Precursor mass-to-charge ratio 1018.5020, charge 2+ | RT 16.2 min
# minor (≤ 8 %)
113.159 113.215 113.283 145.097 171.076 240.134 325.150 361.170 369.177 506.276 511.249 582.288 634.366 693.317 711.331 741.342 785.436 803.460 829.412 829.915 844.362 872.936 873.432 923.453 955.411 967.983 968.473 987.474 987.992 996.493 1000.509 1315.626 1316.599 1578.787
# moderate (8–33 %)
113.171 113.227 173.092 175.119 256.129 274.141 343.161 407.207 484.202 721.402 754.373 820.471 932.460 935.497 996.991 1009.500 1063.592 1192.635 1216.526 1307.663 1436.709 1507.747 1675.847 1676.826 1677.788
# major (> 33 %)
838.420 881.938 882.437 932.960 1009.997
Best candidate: TATSPAAEDEKDVSKVTMR [99%]
Theoretical neutral mass: 2034.9892 Da; Precursor mass error: +0.1 ppm; Intensity explained: 82%; Bond coverage: 17 of 18; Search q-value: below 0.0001; Precursor neutral mass: 2034.989 Da; Order not shown by the fragments: T17-M18
Ion assignments: 175.119: y1, 407.207: y3, 506.276: y4, 634.366: y5, 721.402: y6, 820.471: y7, 935.497: y8, 1063.592: y9, 1192.635: y10, 1307.663: y11, 1436.709: y12, 1507.747: y13, 754.373: y13 2+, 1578.787: y14, 1675.847: y15, 838.420: y15 2+, 881.938: y16 2+, 932.460: y17 2+, 967.983: y18 2+, 173.092: b2, 274.141: b3, 361.170: b4, 844.362: b9, 1216.526: b12, 829.412: y15-H2O 2+, 829.915: y15-NH3 2+, 872.936: y16-H2O 2+, 873.432: y16-NH3 2+, 923.453: y17-H2O 2+, 256.129: b3-H2O, 343.161: b4-H2O, 511.249: b6-H2O, 582.288: b7-H2O, 711.331: b8-H2O, 955.411: b10-H2O, 145.097: a2, 1009.500: parent-H2O 2+, 1009.997: parent-NH3 2+, 240.134: internal PAA, 369.177: internal PAAE, 484.202: internal PAAED, 882.437: y16 2+ 13C, 932.960: y17 2+ 13C

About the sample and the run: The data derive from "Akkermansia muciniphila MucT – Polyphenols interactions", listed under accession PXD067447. The material is from Akkermansia muciniphila ATCC BAA-835. Experimental condition: strain: MucT (ATCC BAA-835); material: cells; medium: basal medium; treatment: vehicle control; time: 21 h. Digestion enzyme: trypsin. Acquired on Orbitrap Exploris 480 with HCD.